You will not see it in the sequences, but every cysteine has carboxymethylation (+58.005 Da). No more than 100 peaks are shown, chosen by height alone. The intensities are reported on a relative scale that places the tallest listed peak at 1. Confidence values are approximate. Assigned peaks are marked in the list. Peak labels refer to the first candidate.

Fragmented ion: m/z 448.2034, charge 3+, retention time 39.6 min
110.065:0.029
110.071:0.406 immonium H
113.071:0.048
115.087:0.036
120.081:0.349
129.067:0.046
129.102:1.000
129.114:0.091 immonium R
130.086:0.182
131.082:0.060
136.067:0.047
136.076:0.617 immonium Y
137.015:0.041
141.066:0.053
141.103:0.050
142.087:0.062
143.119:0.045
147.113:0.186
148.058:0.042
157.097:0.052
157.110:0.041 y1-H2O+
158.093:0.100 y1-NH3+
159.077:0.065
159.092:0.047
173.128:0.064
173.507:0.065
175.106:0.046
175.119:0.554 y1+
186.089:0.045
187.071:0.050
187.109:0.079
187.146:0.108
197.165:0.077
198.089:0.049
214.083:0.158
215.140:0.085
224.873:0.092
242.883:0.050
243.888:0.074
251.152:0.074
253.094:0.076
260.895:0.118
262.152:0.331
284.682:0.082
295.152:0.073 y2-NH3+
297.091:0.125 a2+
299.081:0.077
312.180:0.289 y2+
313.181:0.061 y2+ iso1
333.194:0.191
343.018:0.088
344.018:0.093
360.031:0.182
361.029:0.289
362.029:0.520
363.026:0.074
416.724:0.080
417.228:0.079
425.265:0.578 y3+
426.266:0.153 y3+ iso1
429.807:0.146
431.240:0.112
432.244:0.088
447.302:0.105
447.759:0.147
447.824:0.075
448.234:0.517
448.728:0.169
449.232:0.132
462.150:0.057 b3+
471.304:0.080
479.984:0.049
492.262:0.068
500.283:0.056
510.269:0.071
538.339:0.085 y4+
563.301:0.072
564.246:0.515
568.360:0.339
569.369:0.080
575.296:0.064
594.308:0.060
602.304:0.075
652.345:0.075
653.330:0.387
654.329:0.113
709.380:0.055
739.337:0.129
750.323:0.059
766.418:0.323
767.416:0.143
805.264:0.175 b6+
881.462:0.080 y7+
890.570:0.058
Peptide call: YCHDNNIIHR
Chance of being right: 99%
PTMs: only the fixed ones
Formula: C56H83N19O18S
Calculated mass: 1341.5884 Da
Precursor mass error: -0.0 ppm
Backbone bonds with an ion: 5 of 9
Protein: Peripheral plasma membrane protein CASK (CASK, O14936)
Protein positions: 131-140
Taxon: Homo sapiens
Neutral mass: 1341.588 Da

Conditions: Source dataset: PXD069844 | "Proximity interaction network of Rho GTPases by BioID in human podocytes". organism=Homo sapiens. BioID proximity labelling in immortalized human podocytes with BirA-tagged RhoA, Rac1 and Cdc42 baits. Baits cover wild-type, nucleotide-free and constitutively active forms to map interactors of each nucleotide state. Sample details: material: immortalized podocytes, streptavidin pulldown; treatment: BioID bait Cdc42; genotype: wild type. enzyme=trypsin. Data were collected on Orbitrap Fusion.